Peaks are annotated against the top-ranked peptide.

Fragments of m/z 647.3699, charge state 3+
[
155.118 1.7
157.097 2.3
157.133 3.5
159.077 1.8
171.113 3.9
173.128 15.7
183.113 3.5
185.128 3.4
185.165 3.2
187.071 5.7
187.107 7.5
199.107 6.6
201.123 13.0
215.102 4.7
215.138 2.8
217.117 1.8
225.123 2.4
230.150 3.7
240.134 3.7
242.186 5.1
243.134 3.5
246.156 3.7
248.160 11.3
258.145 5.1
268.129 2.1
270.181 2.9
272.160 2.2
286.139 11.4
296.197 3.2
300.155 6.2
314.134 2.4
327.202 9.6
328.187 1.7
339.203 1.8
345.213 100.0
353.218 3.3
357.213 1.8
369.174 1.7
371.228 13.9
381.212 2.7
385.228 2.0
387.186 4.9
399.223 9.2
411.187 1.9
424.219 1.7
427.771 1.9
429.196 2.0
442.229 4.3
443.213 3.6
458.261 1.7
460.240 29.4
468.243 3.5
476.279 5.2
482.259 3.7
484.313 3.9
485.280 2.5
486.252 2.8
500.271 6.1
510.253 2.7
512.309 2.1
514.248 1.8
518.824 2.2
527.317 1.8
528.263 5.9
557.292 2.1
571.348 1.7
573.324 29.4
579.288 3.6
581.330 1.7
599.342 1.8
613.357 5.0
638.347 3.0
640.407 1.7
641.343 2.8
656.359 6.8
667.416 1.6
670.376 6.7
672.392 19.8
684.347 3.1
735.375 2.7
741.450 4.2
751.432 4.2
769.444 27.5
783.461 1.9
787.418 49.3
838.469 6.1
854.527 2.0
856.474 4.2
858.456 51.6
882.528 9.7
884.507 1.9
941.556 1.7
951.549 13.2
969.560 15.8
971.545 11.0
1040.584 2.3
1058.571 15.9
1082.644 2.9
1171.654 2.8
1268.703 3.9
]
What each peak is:
248.160 → y2 +TK
345.213 → y3 +P
460.240 → y4 +D
573.324 → y5 +I
672.392 → y6 +V
787.418 → y7 +D
858.456 → y8 +A
971.545 → y9 +L
1058.571 → y10 +S
1171.654 → y11 +L
242.186 → b2 +IK
371.228 → b3 +E
484.313 → b4 +L
613.357 → b5 +E
670.376 → b6 +G
769.444 → b7 +V
385.228 → b7^2+
882.528 → b8 +L
969.560 → b9 +S
485.280 → b9^2+
1082.644 → b10 +L
1268.703 → b12 +AD
230.150 → y2-H2O
327.202 → y3-H2O
328.187 → y3-NH3
442.229 → y4-H2O
443.213 → y4-NH3
353.218 → b3-H2O
751.432 → b7-H2O
951.549 → b9-H2O
476.279 → b9-H2O^2+
741.450 → a7
854.527 → a8
157.097 → internal GV
157.133 → internal LA-CO
159.077 → internal EG-CO
171.113 → internal PT-CO
173.128 → internal LS-CO
183.113 → internal LS-H2O
185.128 → internal LA
187.071 → internal EG
187.107 → internal DV-CO
199.107 → internal PT
201.123 → internal LS
215.102 → internal DV
215.138 → internal EL-CO
225.123 → internal EL-H2O
240.134 → internal KE-H2O
243.134 → internal EL
258.145 → internal KE
268.129 → internal EGV-H2O
270.181 → internal GVL
272.160 → internal SLA
286.139 → internal EGV
300.155 → internal LEG
314.134 → internal DPT
357.213 → internal GVLS
387.186 → internal SLAD
399.223 → internal LEGV
429.196 → internal ELEG
500.271 → internal KELE
Top hit: IKELEGVLSLADVIDPTK
Assignment confidence: 99%
Not ruled out: none
PTMs: none
Formula: C87H150N20O29
Matched intensity: 86%
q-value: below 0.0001
Protein match: Transcription elongation factor GreA (greA, Q5LXA4)
Residues: 62-79
Taxon: Ruegeria pomeroyi
Measured neutral mass: 1939.088 Da
Residues the ladder does not order: I1-K2, T17-K18

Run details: Species in the dataset: Alteromonas macleodii and Ruegeria pomeroyi DSS-3. Sample conditions: strain: DSS-3; material: cells; medium: acetate. The protease here was trypsin. Spectra from Orbitrap Fusion.